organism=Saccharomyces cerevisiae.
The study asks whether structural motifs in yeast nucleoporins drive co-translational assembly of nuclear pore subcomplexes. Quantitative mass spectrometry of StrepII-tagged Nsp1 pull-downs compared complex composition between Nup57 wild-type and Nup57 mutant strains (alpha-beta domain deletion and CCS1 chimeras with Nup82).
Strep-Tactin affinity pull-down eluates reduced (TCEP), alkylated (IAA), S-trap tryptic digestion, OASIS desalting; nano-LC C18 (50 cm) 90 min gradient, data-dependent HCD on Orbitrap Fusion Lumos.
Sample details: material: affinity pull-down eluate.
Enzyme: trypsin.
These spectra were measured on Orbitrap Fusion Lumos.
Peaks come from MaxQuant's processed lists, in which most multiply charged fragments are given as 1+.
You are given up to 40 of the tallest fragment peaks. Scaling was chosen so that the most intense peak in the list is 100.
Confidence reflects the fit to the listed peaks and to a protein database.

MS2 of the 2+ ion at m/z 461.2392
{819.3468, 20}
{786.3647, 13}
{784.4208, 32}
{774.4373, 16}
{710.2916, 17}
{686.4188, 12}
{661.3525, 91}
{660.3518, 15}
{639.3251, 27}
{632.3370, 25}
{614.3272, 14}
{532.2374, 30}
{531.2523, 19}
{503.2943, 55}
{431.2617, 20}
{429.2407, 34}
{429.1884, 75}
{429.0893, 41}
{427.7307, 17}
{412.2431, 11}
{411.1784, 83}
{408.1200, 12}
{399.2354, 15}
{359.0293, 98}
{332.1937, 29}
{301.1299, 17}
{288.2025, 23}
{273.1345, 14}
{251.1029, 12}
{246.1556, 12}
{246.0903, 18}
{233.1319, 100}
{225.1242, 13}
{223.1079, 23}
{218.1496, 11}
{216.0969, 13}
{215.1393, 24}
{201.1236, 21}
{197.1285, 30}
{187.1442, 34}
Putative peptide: M(ox)ITEVNAK, probability 0.99
PTMs: oxidation on M1
Formula: C38H68N10O14S
Theoretical neutral mass: 920.4637 Da
Precursor mass error: +0.1 ppm
Intensity explained: 30%
Bond coverage: 5 of 7
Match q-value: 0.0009
Protein match: Eukaryotic translation initiation factor 3 subunit A (RPG1, P38249)
Position in protein: 672-679
Protein's organism: Saccharomyces cerevisiae
Order not fixed by the main ion series: T3-E4, A7-K8
Annotation: y2 = 218.1496; y3 = 332.1937; y4 = 431.2617; y6 = 661.3525; y7 = 774.4373; y2-NH3 = 201.1236; b2-CH4SO = 197.1285; a2 = 233.1319; precursor-CH4SO^2+ = 429.2407